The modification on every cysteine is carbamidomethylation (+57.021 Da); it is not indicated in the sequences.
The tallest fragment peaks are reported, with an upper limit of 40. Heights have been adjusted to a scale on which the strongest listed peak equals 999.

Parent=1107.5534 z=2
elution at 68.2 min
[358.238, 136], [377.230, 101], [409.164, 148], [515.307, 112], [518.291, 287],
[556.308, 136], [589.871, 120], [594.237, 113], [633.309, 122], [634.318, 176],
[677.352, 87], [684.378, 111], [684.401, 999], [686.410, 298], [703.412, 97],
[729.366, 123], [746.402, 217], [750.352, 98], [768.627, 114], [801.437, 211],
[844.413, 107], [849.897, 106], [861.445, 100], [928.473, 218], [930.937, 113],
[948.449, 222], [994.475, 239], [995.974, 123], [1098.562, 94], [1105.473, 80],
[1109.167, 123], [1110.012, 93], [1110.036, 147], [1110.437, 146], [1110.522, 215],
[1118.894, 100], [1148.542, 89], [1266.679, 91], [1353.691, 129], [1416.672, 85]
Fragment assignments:
684.401	y6
928.473	y8 +ED
1266.679	y11 +PLQ
1353.691	y12 +S
677.352	y12++
994.475	y17++
518.291	b4
633.309	b5 +D
746.402	b6 +L
948.449	b8 +DS
729.366	b6-NH3
1098.562	parent-H2O++
Sequences that fit:
1. LLQYDLDSPLQEDPPLMVK 0.90
Molecular formula: C100H160N22O32S; Calculated mass: 2213.1290 Da; Mass error: -16.6 ppm; Share of listed intensity explained: 44%; Bonds covered: 8 of 18; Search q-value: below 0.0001; Observed mass: 2213.092 Da

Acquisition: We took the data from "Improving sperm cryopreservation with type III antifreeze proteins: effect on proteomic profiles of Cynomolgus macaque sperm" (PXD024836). Sample details: organism: Macaca fascicularis; material: sperm. Proteins were cut into peptides with trypsin. Spectrometer: timsTOF Pro.